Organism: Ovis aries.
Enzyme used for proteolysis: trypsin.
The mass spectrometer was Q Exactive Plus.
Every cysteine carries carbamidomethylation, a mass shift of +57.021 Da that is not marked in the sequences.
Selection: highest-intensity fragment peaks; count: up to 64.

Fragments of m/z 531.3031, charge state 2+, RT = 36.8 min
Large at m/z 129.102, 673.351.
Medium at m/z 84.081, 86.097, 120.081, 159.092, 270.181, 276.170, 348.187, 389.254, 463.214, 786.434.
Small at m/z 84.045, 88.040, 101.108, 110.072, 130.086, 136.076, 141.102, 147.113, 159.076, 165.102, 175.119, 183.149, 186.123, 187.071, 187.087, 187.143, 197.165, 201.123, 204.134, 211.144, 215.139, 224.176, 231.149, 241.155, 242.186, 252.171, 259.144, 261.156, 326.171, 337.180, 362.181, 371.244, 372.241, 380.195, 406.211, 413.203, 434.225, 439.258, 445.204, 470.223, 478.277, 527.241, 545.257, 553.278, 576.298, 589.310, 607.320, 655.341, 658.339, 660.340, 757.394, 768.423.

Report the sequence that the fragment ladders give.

Precursor: m/z 531.3031; charge: 2+; neutral mass: 1060.592 Da.

y fragments, read from the C-terminus, starting with one water and one proton (19.018):
y1 147.113: +128.095 = K
y2 204.134: +57.021 = G
y3 261.156: +57.022 = G
y4 348.187: +87.031 = S
y5 463.214: +115.027 = D
y6 576.298: +113.084 = L/I
y7 673.351: +97.053 = P
y8 786.434: +113.083 = L/I
Gap between the last y ion and the whole peptide (MH+): 275.16 = a gap that could be F + K

With a proton (1.007) as the starting point, the b ladder from the N-terminus reads:
b2 276.170: +275.163 = a gap that could be F + K
b3 389.254: +113.084 = L/I

What the steps support is [gap 275.163]LPLDSGGK; they leave the rest open. Read L as L or I.

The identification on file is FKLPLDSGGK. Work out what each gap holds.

- FK: calculated 275.163, observed 275.163
Whole peptide: calculated 1060.592 Da, measured 1060.592.

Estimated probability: 0.99
Peak identities: Imm-K-NH3 = 84.08; Imm-L/I = 86.10; Imm-D = 88.04; Imm-K = 101.11; Imm-F = 120.08; y1-H2O = 129.10; y1-NH3 = 130.09; y1 = 147.11; internal-LP-CO = 183.15; y2-H2O = 186.12; y2 = 204.13; internal-LP = 211.14; internal-KL = 242.19; b2-NH3 = 259.14; y3 = 261.16; b2 = 276.17; internal-PLD = 326.17; y7^2+ = 337.18; y4 = 348.19; b3-H2O = 371.24; b3 = 389.25; internal-PLDS = 413.20; internal-LPLD = 439.26; y5-H2O = 445.20; y5 = 463.21; internal-PLDSG = 470.22; y6 = 576.30; y7-H2O = 655.34; y7 = 673.35; y8-H2O = 768.42; y8 = 786.43